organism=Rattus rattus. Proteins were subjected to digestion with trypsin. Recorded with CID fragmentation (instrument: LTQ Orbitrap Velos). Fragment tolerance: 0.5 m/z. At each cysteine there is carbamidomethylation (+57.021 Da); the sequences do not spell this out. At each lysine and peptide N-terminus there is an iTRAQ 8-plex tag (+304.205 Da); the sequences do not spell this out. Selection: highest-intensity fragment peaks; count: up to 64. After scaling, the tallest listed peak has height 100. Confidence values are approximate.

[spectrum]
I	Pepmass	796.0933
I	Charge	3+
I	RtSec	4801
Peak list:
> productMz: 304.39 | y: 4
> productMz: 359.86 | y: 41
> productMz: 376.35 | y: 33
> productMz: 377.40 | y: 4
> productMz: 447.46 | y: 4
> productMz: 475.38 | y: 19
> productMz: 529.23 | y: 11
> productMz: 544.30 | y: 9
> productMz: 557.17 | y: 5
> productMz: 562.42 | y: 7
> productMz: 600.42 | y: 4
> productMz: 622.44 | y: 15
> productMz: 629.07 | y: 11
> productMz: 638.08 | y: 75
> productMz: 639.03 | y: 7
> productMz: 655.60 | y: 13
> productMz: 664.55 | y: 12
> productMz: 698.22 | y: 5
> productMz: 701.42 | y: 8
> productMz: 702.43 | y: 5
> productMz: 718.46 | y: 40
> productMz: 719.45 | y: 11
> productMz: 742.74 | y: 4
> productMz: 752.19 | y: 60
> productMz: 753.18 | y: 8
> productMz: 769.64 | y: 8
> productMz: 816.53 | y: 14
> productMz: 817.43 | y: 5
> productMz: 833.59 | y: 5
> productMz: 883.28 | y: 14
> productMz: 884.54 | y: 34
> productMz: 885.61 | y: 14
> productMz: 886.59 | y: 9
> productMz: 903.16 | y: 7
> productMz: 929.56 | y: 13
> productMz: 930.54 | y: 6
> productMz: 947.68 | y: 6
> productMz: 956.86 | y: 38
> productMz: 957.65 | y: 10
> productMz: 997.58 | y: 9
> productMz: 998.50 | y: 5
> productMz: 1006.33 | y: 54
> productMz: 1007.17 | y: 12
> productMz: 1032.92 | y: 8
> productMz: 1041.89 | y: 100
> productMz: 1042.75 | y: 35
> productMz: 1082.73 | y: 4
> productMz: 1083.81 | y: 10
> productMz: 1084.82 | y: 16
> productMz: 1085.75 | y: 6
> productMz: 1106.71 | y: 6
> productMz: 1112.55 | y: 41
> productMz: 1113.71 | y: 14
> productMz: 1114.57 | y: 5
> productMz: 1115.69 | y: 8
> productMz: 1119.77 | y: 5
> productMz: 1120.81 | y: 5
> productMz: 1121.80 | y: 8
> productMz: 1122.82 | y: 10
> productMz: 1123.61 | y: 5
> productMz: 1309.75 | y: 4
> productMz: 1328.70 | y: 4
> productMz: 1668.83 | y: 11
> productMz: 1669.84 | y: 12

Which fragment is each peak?
| m/z | ion |
|---|---|
| 359.86 | y7^2 |
| 376.35 | b1 |
| 377.40 | b1 13C |
| 447.46 | a2 |
| 475.38 | b2 |
| 600.42 | y6-NH3 |
| 622.44 | b3 |
| 629.07 | y12-H2O^2 |
| 638.08 | y12^2 |
| 655.60 | b9-H2O^2 |
| 664.55 | b9^2 |
| 701.42 | y7-NH3 |
| 702.43 | y7-NH3 13C |
| 718.46 | y7 |
| 719.45 | y7 13C |
| 752.19 | y14^2 |
| 769.64 | b4 |
| 816.53 | y8-NH3 |
| 817.43 | y8-NH3 13C |
| 833.59 | y8 |
| 883.28 | y16^2 |
| 884.54 | b5 |
| 929.56 | y9-NH3 |
| 930.54 | y9-NH3 13C |
| 947.68 | y17-H2O^2 |
| 956.86 | y17^2 |
| 997.58 | b6 |
| 998.50 | b6 13C |
| 1006.33 | y18^2 |
| 1106.71 | b18^2 |
| 1112.55 | b7 |
| 1113.71 | b7 13C |
| 1309.75 | b9-H2O |
| 1668.83 | b12 |
| 1669.84 | b12 13C |

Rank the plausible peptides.
AVFFDLDNTLIDTAGASRR [99%]

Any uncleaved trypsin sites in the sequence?
1, located after R18.